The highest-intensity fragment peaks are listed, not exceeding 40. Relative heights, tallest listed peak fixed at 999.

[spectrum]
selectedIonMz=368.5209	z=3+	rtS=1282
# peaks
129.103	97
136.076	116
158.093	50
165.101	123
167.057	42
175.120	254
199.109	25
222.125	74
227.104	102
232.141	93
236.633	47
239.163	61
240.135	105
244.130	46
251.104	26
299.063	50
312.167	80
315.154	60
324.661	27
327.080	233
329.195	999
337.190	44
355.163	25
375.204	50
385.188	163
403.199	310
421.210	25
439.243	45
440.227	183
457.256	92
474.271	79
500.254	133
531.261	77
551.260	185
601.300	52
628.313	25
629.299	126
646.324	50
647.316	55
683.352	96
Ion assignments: 136.076 imm Y, 158.093 y1-NH3, 165.101 y3(2+), 175.120 y1, 199.109 int PE-CO, 227.104 int PE, 232.141 y2, 240.135 b2-H2O, 312.167 y3-NH3, 315.154 b5-H2O(2+), 329.195 y3, 355.163 int PEQ, 403.199 b3-H2O, 421.210 b3, 439.243 y4-H2O, 440.227 y4-NH3, 457.256 y4, 500.254 b4-H2O, 629.299 b5-H2O, 683.352 y6
Best candidate: Q(+0.98)KYPEQPGR (confidence 90%)
Modified residues: deamidation on Q1

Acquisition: The sample was prepared from Homo sapiens. Digestion of the proteins employed trypsin. Fragmentation mode: HCD.